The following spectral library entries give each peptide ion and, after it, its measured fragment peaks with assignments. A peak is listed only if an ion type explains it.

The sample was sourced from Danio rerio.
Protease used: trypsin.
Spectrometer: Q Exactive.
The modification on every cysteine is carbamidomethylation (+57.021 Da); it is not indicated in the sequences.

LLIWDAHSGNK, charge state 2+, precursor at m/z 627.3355
<peaks>
88.040  94 <imm. D>
110.072  263 <imm. H>
129.102  482 <y1-18>
130.086  98 <y1-17>
147.113  164 <y1>
159.091  192 <imm. W>
199.180  999 <a2>
227.175  727 <b2>
300.169  63 <y3-18>
405.210  195 <y4>
457.708  87 <y8(2+)>
542.267  108 <y5>
613.305  213 <y6>
728.330  268 <y7>
914.412  381 <y8>
1027.489  167 <y9>
</peaks>
Estimated confidence: 0.99